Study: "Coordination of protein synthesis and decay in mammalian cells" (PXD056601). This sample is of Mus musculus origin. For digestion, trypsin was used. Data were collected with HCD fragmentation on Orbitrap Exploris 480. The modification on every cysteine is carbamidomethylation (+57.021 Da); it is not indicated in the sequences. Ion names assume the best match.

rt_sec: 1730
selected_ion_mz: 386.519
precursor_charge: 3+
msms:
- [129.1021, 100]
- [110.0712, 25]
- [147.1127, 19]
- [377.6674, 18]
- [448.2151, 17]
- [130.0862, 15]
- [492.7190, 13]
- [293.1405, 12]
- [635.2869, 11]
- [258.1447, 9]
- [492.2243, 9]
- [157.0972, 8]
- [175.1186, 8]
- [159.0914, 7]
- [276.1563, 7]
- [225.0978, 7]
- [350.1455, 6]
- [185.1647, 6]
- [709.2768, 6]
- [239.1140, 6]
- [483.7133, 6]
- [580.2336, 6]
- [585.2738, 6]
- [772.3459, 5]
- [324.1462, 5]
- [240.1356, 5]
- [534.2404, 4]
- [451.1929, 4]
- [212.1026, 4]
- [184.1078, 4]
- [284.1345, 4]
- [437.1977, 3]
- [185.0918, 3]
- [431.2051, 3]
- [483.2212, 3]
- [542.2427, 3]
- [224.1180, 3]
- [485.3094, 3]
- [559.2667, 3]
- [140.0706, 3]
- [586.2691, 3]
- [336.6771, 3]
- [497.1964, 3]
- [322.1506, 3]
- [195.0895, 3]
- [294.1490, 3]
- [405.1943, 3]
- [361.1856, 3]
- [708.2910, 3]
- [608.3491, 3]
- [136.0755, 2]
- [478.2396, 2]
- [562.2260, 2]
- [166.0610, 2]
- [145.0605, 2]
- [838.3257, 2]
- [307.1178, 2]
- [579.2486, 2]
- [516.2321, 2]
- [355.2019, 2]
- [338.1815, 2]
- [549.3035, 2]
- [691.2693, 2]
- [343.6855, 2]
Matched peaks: 110.0712 -> immonium H, 129.1021 -> a2, 130.0862 -> y1-NH3, 147.1127 -> y1, 157.0972 -> b2, 239.1140 -> internal TH, 258.1447 -> y2-H2O, 276.1563 -> y2, 377.6674 -> y6-H2O(2+), 405.1943 -> y3, 437.1977 -> y7(2+), 492.2243 -> y8-H2O(2+), 492.7190 -> y8-NH3(2+), 497.1964 -> internal HTEE, 516.2321 -> y4-H2O, 534.2404 -> y4, 635.2869 -> y5, 772.3459 -> y6
Hits:
- GVQTHTEEEK [very high]
PTMs: none | Bonds covered: 8 of 9 | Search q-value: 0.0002 | Measured neutral mass: 1156.535 Da